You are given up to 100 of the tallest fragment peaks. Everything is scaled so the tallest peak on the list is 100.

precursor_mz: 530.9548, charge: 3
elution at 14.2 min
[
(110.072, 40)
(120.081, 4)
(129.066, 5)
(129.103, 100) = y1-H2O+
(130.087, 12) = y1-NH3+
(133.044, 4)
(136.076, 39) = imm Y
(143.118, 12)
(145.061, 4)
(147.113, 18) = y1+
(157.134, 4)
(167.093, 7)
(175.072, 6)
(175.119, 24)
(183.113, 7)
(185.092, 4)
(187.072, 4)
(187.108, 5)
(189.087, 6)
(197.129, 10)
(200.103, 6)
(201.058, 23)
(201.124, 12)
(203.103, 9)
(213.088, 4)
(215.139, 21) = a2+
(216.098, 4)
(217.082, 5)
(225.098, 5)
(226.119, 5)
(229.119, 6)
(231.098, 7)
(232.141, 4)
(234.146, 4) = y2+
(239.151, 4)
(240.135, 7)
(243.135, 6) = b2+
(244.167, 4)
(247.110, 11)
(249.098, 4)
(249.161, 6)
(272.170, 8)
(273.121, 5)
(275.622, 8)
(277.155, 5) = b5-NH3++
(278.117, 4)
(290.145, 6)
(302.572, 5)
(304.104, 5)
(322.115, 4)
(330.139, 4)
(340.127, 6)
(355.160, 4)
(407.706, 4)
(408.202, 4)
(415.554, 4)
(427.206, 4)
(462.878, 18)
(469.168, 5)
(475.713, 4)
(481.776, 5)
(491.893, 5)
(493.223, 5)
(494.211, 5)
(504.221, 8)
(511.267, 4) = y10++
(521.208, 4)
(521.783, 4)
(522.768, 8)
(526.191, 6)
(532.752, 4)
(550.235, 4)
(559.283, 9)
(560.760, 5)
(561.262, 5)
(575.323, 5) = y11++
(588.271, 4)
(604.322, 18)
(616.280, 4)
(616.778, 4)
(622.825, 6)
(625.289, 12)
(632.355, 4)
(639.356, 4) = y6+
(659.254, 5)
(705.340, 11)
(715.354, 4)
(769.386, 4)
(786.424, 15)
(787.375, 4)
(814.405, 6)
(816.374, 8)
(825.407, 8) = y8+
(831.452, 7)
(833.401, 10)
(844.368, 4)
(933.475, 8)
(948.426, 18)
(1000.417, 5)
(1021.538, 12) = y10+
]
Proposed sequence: ELAQKPVGEGYKGSK
Confidence: 95%
Modifications: none; Molecular formula: C70H115N19O23; Theoretical neutral mass: 1589.8413 Da; Cleavages seen: 7 of 14; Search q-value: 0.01; From protein: Peptidyl-prolyl cis-trans isomerase (GEV33_011088, A0A8J6HC67); Position in protein: 67-81; Species: Tenebrio molitor; Stretches of unproven order: E1-L2, A3-Q4, P6-V7, G8-E9, G10-G13

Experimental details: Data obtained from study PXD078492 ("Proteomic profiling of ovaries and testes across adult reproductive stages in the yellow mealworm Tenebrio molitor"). Species sampled: Tenebrio molitor. Conditions of this sample: material: ovary; time: 1 days post-eclosion. Digestion of the proteins employed trypsin. Fragment spectra were generated by HCD and measured on Q Exactive HF.